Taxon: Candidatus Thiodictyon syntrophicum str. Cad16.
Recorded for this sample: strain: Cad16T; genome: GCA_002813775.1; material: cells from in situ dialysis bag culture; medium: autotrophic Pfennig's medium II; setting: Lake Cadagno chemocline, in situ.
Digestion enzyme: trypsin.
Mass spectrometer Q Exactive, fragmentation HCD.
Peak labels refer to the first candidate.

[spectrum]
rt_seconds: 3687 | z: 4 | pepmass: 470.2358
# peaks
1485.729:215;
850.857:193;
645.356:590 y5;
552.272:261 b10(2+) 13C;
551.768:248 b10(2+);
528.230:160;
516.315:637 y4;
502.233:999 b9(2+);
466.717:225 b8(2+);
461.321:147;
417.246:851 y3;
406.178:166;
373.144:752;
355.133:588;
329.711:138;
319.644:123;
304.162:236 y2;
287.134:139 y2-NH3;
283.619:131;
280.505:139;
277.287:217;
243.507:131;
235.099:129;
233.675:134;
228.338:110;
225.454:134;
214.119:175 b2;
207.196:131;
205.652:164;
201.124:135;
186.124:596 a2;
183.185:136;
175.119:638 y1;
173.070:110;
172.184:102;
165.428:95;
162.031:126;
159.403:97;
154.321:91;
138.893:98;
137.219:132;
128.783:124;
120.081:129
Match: NVETHVHDAVMEVIER [99%]
Mods: none
Calculated monoisotopic mass: 1876.9101 Da
Explained intensity: 51%
Cleavages seen: 9 of 15
Protein match: 2,3,4,5-tetrahydropyridine-2,6-dicarboxylate N-succinyltransferase (dapD, A0A2K8U6Y6)
Location: 22-37
Organism: Candidatus Thiodictyon
Observed mass: 1876.914 Da
Order taken from the database: N1-V2, E3-D8